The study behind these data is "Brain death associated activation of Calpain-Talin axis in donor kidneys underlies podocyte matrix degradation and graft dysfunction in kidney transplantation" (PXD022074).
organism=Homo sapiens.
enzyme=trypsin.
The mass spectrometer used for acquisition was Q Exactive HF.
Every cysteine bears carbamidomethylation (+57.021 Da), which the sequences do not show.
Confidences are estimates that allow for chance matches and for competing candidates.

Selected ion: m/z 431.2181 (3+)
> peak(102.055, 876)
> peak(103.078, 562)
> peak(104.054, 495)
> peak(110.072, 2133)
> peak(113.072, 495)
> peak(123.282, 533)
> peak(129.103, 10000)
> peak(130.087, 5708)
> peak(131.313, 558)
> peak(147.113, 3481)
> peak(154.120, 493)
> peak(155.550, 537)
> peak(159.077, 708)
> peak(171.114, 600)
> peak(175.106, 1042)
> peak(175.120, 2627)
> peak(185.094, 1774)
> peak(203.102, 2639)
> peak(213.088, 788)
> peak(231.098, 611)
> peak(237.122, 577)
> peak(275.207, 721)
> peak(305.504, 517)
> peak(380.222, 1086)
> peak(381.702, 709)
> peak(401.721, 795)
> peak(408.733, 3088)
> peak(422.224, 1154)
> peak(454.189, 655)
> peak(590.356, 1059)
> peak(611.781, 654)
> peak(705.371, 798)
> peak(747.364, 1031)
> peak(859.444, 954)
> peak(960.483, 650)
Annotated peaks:
102.06  Imm-E
129.10  y1-18
130.09  y1-17
147.11  y1
175.11  a2
185.09  b2-18
203.10  b2
275.21  y2
401.72  y7^2
590.36  y5
705.37  y6
859.44  y8
960.48  y9
Interpretation: TTETGPDSEVKK
Estimated probability: 0.99
Chemical formula: C53H90N14O23; Calculated monoisotopic mass: 1290.6303 Da; Mass error: +1.7 ppm; Explained intensity: 60%; Species: Homo sapiens; Precursor neutral mass: 1290.632 Da